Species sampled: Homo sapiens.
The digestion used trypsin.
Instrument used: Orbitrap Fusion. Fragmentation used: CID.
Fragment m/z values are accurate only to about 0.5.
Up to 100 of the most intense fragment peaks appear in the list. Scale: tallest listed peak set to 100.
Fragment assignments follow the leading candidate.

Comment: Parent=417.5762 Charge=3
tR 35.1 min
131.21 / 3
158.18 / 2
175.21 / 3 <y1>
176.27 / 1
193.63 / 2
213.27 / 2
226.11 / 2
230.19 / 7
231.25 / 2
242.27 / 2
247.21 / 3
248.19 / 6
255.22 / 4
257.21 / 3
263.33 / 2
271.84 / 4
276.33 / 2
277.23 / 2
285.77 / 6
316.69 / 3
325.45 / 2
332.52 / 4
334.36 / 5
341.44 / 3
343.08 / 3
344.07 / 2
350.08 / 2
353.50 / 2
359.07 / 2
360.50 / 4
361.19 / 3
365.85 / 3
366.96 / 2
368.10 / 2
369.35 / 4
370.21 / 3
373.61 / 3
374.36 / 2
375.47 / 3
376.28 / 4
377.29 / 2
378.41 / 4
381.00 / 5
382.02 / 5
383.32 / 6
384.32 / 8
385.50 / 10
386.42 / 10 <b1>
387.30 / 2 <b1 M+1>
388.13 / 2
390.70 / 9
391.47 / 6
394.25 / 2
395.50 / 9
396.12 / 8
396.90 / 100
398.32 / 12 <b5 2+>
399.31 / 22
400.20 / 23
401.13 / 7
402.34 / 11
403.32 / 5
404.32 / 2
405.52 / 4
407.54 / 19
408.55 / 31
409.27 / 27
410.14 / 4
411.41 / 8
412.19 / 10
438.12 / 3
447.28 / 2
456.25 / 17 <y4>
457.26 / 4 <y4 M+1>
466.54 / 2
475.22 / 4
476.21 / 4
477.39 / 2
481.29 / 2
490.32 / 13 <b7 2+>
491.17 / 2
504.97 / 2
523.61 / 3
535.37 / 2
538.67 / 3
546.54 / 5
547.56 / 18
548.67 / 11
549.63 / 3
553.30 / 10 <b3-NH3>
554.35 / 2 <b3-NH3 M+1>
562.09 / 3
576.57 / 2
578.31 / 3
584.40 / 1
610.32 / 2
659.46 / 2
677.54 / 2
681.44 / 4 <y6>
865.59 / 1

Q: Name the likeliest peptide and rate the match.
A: (+229.16)-RPSPQPSPR
Confidence: near certain, 99%
Alternative assignments: n/a

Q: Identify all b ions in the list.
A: b1, b5 and b7.

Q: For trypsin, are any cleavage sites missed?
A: No site was missed.

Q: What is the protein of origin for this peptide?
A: Serine/arginine repetitive matrix protein 2 (SRRM2, Q9UQ35), residues 2700 to 2708.

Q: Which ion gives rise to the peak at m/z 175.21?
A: m/z 175.21 corresponds to y1, i.e. the last residue (R), charge 1+.